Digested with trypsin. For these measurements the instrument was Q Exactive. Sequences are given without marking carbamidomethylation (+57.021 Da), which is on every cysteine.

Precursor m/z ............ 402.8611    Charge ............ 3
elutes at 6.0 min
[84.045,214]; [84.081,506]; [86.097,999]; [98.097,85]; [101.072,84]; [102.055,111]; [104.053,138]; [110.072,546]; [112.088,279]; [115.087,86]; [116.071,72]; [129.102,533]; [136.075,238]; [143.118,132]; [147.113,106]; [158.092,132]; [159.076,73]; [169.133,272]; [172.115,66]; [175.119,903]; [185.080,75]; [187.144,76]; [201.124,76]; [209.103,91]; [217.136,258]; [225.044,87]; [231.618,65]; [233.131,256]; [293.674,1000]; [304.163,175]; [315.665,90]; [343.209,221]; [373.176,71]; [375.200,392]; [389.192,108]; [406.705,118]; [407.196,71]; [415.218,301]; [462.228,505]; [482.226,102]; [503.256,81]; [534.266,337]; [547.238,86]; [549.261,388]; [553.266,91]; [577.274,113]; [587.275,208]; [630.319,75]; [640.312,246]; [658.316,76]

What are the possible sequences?
#1 LDRDSASSAER (0.99)

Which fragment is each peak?
imm. L/I = 86.097, y1 = 175.119, y4 = 462.228, y3 = 375.200, y5 = 549.261, imm. R-NH3 = 112.088, b6-H2O = 640.312, imm. E-H2O = 84.045, b5 = 587.275, y2 = 304.163, y1-NH3 = 158.092, imm. E = 102.055, b4-H2O = 482.226, y10++ = 547.238, a2 = 201.124, b6 = 658.316, a6 = 630.319, b7++ = 373.176, y4++ = 231.618